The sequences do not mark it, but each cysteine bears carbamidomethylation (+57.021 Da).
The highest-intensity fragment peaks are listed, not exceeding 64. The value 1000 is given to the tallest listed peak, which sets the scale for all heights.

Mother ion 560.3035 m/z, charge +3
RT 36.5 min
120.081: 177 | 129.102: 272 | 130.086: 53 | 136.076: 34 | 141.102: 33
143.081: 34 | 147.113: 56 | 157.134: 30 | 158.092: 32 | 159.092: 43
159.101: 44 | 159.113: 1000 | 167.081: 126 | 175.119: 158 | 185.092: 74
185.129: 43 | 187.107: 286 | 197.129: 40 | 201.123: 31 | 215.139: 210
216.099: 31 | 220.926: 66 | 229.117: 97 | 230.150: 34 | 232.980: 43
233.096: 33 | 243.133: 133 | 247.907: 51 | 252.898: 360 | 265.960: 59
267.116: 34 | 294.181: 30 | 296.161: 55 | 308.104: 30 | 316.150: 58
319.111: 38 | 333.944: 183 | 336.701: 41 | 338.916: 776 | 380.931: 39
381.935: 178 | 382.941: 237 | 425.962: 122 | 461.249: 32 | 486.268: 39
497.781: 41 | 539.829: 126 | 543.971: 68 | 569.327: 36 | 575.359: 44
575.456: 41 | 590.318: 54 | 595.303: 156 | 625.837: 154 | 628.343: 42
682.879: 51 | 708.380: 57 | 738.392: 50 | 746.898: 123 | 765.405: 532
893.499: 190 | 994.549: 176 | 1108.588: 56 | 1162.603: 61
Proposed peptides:
#1 SVELAANTKGICFIR	50%
#2 SVELAANTKGICFLR	50%
Leucine and isoleucine cannot be told apart here.
Peak assignments, taking the likeliest candidate: imm(F) (120.081); internal AA (143.081); internal LA-CO (157.134); y1-NH3 (158.092); a2 (159.113); y1 (175.119); internal LA (185.129); b2 (187.107); internal VE-CO (201.123); internal EL-CO (215.139); internal NT (216.099); internal VE (229.117); internal TK (230.150); internal EL (243.133); internal CF (308.104); b3 (316.150); b10^2+ (486.268); y8^2+ (497.781); y10^2+ (590.318); y4 (595.303); y11^2+ (625.837); y5 (708.380); y13-NH3^2+ (738.392); y13^2+ (746.898); y6 (765.405); y7 (893.499); y8 (994.549); y9 (1108.588); y10-NH3 (1162.603)

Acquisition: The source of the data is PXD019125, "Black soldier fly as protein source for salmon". The sample derives from Salmo salar. The sample: material: skin mucus; time: 7 weeks of feeding. Digestion enzyme: trypsin. Precursors were fragmented using HCD; instrument: Q Exactive.